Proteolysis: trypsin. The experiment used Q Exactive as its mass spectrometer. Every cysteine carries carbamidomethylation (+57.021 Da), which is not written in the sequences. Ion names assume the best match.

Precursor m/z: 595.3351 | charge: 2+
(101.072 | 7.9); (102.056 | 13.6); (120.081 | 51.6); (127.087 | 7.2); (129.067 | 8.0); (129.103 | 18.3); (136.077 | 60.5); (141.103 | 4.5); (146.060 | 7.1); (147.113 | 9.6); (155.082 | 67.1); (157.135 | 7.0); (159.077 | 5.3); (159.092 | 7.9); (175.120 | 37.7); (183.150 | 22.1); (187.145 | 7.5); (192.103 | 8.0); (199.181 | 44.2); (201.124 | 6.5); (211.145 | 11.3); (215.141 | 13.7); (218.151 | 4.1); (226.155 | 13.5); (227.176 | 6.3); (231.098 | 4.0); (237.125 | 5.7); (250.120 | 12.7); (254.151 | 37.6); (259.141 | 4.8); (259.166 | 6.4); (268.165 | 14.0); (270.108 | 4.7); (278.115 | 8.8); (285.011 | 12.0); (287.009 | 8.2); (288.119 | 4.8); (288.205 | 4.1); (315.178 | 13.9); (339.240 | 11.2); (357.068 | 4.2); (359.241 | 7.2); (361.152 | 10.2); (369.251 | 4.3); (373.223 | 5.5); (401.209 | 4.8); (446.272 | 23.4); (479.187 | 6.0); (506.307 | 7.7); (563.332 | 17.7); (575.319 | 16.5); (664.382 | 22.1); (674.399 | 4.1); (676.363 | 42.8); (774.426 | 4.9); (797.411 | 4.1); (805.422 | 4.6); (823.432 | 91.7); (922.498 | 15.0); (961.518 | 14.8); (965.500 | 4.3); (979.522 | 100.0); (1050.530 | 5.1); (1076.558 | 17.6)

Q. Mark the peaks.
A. 102.056 immonium E; 120.081 immonium F; 127.087 int(PG-CO); 155.082 int(PG); 175.120 y(1); 183.150 a(2); 187.145 int(LT-CO); 211.145 b(2); 215.141 int(LT); 231.098 int(TE); 254.151 int(PGV); 259.141 y(2)-NH3; 268.165 b(3); 270.108 int(TEG-H2O); 288.119 int(TEG); 446.272 y(4); 575.319 y(5); 676.363 y(6); 805.422 y(7)-H2O; 823.432 y(7); 922.498 y(8); 961.518 y(9)-H2O; 979.522 y(9); 1076.558 y(10)

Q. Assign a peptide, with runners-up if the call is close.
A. LPGVFTEGLTR
Estimated probability: 0.99

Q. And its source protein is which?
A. Glycoside hydrolase family 57 N-terminal domain-containing protein (HMPREF9195_01934, A0AA87TEH8, Treponema medium), residues 365 to 375.

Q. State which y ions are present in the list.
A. y1, y4, y5, y6, y7, y8, y9 and y10.